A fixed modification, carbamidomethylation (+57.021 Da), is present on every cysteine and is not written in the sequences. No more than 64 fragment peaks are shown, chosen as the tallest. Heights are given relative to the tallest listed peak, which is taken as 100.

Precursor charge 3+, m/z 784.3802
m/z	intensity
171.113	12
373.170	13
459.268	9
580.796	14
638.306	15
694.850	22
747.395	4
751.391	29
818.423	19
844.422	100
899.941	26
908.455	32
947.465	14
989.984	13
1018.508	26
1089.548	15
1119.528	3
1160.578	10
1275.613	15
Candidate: LGSDYQGELLDAAAEACKGGVAR (99%)
Chemical formula: C98H159N29O36S
Theoretical neutral mass: 2350.1223 Da
Error: -1.5 ppm
Backbone bonds with an ion: 15 of 22
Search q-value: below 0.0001
From protein: Amino-acid acetyltransferase (argA, P0A0Z9)
Protein positions: 232-254
Neutral mass: 2350.119 Da
Residues whose order the peaks leave open: S3-D4, G7-E8, C17-K18, G19-R23
Explained peaks:
459.27 y5
747.40 y7 +CK
818.42 y8 +A
947.47 y9 +E
1018.51 y10 +A
1089.55 y11 +A
1160.58 y12 +A
580.80 y12^2+
1275.61 y13 +D
638.31 y13^2+
694.85 y14^2+ +L
751.39 y15^2+ +L
844.42 y17^2+ +GE
908.46 y18^2+ +Q
989.98 y19^2+ +Y
1119.53 y22^2+ +GSD
171.11 b2 +LG
373.17 b4 +SD
899.94 y18-17^2+

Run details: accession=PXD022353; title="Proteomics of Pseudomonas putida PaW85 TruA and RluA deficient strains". Source organism: Pseudomonas putida KT2440. Digestion enzyme: trypsin. For these measurements the instrument was LTQ Orbitrap XL.